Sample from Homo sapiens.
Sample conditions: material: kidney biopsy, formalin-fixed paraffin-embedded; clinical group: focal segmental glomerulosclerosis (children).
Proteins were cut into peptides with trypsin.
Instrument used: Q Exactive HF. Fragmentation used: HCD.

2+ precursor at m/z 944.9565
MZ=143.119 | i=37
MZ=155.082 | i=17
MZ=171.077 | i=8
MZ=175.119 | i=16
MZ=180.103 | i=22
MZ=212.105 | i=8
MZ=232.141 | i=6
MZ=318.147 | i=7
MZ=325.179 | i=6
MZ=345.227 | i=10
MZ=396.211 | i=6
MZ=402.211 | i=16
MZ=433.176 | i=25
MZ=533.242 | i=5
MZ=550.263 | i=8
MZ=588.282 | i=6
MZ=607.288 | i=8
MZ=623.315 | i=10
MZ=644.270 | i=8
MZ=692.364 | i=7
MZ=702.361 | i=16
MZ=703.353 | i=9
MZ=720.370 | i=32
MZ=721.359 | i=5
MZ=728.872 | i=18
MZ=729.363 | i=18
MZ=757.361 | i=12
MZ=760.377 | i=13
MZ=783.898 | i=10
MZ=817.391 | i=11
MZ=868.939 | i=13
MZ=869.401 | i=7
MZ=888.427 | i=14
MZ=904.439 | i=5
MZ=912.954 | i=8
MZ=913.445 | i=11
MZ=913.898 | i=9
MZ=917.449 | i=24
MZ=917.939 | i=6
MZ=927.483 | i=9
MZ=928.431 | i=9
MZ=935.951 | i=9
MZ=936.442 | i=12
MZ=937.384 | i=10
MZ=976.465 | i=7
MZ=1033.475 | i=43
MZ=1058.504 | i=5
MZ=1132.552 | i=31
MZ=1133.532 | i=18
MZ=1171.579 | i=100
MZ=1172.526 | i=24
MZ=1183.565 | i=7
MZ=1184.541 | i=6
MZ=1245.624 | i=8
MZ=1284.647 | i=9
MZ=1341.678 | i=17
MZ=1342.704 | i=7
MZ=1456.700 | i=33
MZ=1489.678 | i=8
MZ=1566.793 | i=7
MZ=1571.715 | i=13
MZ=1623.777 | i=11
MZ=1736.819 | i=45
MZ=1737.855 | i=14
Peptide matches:
  [Carbamidomethyl]-IM[Oxidation]DPNIVGSEHYDVAR 0.90
Formula: C80H125N23O28S
Theoretical neutral mass: 1887.8785 Da
Mass error: +10.5 ppm
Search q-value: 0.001
Protein match: ATP synthase F(1) complex subunit beta, mitochondrial (ATP5F1B, P06576)
Measured neutral mass: 1887.898 Da
Stretches of unproven order: I1-M2, P4-N5, S9-E10, Y12-D13, V14-A15
Peak labels: 1033.475 = y9, 143.119 = a1, 1456.700 = y13, 1132.552 = y10, 433.176 = b3, 729.363 = a6, 728.872 = y13^2+, 1341.678 = y12-H2O, 175.119 = y1, 760.377 = y6, 1571.715 = y14, 757.361 = b6, 936.442 = parent-NH3^2+, 913.445 = b8, 345.227 = y3, 623.315 = y5, 935.951 = parent-H2O^2+, 912.954 = parent-CH4SO^2+, 644.270 = b5, 1245.624 = y11, 318.147 = b2, 976.465 = y8